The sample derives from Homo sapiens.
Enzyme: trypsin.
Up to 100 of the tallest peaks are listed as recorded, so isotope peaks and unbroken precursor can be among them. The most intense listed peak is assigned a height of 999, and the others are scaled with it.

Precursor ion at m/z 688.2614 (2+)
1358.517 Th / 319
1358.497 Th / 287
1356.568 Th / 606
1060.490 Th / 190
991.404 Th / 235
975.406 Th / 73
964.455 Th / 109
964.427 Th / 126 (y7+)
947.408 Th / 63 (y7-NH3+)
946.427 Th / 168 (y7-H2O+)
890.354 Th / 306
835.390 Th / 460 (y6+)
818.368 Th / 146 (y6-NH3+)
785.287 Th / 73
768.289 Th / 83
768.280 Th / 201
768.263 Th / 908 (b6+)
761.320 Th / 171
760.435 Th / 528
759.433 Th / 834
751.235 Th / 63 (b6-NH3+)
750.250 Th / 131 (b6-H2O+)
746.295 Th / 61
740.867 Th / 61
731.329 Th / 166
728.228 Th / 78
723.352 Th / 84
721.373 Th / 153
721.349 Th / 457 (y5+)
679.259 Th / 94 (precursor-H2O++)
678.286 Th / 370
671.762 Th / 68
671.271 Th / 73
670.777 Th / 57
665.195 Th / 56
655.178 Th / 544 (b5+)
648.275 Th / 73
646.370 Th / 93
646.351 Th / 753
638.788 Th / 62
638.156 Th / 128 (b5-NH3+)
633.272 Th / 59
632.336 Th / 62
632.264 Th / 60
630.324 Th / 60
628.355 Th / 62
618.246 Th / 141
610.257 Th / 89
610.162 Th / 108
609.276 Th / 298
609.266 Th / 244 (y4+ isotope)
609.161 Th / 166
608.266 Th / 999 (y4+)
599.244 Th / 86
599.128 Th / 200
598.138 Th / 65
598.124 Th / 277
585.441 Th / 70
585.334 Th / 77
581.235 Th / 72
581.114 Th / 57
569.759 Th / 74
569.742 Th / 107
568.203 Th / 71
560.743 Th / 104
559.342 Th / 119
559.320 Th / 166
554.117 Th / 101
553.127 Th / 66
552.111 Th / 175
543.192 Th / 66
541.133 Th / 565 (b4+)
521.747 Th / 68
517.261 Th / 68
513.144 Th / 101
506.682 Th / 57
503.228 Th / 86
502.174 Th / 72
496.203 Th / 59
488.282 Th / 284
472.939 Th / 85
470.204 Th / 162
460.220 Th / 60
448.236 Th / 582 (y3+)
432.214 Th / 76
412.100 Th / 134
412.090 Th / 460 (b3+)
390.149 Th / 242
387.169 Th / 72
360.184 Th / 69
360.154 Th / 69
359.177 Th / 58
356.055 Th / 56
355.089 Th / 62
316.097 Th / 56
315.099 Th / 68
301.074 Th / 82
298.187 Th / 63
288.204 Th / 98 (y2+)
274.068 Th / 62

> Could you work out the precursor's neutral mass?
Mass (neutral) 1374.508 Da, computed as (m/z − 1.00728) × 2.

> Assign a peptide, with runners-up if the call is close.
(-17.03)-QGY(+79.97)ENLC(+57.02)C(+57.02)LR
Certainty: 0.99
Lower-ranked matches: none close

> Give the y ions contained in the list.
y2, y3, y4, y5, y6 and y7.

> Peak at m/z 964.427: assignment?
Peak m/z 964.427 -> y7+: the last 7 residues (ENLCCLR), charge 1+.

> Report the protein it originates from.
Protein BUD31 homolog (BUD31, P41223), residues 95 to 104.